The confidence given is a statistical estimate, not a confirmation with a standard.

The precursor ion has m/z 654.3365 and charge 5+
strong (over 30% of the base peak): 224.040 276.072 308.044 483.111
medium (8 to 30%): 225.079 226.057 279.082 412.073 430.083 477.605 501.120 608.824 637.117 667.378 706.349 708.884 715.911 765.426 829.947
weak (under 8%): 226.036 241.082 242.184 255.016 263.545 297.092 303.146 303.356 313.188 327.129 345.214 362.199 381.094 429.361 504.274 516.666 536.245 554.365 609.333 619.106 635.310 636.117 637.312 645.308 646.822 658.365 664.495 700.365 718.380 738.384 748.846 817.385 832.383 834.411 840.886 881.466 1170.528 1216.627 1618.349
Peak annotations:
ion	m/z
b2+	242.184
y3+	345.214
b5+	554.365
y11++	608.824
y12++	658.365
y13-NH3++	700.365
y13++	708.884
y20+++	738.384
b14++	748.846
y14++	765.426
y15++	829.947
Top hit: LKQAIEEEGGDPDNIELTVSTDTPNKKPTK
Chance of being right: 0.90
Alternative assignments: none found
Modifications: none; Precursor error: -1.7 ppm; Backbone bonds with an ion: 10 of 29; Precursor neutral mass: 3266.646 Da; Stretches of unproven order: L1-K2, Q3-I5, E6-G10, D11-N14, S20-K27, P28-K30

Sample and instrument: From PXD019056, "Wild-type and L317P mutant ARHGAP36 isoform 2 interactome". Origin (species): Mus musculus. The sample: strain: NIH-3T3; material: fibroblast cells; treatment: retroviral transduction of ARHGAP36-LAP; time: 24 hours after transduction; medium: DMEM with 10% calf serum; extract: LAP tandem affinity purification (anti-GFP and S-protein beads), on-bead digest. Digestion protease: trypsin.